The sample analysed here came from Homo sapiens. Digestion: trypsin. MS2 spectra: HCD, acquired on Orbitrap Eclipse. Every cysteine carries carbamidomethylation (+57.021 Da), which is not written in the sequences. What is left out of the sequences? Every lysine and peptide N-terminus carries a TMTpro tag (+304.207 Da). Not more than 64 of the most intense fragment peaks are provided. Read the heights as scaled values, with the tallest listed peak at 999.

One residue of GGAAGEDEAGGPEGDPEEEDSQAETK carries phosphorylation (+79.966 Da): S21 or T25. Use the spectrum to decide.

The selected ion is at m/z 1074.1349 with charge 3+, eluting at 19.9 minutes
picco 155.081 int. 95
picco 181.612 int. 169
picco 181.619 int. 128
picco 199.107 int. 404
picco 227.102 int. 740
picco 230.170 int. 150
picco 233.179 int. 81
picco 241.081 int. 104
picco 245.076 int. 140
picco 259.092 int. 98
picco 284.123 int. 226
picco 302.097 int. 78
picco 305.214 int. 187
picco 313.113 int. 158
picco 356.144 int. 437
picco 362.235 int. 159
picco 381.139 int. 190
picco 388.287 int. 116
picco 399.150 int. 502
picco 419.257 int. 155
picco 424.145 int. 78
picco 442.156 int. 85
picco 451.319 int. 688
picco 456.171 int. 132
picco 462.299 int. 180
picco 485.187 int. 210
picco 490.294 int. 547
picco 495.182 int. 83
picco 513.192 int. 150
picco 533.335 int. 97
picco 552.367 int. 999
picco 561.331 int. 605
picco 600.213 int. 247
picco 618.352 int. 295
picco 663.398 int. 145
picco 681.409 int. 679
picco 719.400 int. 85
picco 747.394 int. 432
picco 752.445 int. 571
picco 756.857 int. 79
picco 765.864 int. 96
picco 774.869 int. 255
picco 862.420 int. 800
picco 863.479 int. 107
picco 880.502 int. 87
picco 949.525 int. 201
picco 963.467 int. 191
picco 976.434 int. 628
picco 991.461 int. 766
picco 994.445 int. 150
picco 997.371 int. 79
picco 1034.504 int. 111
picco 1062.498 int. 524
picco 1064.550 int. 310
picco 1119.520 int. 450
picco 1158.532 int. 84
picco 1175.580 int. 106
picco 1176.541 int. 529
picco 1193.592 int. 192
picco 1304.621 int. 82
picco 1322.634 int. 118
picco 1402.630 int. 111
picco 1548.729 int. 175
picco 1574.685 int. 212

On the basis of y2 at 552.367, y3 at 681.409 and y4 at 752.445, the site that fits is S21, not T25. The modified residue is S21: GGAAGEDEAGGPEGDPEEEDS(ph)QAETK.

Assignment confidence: 99%
Matched peaks: 155.081 internal-GP | 199.107 internal-PE-CO | 227.102 internal-PE | 241.081 internal-EE-H2O | 245.076 internal-ED | 259.092 internal-EE | 284.123 internal-GPE | 302.097 internal-GED | 305.214 intact tag | 356.144 internal-PEE | 362.235 b1 | 399.150 internal-PEGD | 419.257 b2 | 451.319 y1 | 462.299 a3 | 485.187 internal-PEEE | 490.294 b3 | 533.335 a4 | 552.367 y2 | 561.331 b4 | 600.213 internal-PEEED | 618.352 b5 | 663.398 y3-H2O | 681.409 y3 | 719.400 a6 | 747.394 b6 | 752.445 y4 | 774.869 y11-H3PO4(2+) | 862.420 b7 | 863.479 y5-NH3 | 880.502 y5 | 949.525 y6-H3PO4 | 963.467 a8 | 991.461 b8 | 1034.504 a9 | 1062.498 b9 | 1064.550 y7-H3PO4 | 1119.520 b10 | 1158.532 b11-H2O | 1176.541 b11 | 1193.592 y8-H3PO4 | 1322.634 y9-H3PO4 | 1402.630 b13 | 1548.729 y11-H3PO4 | 1574.685 b15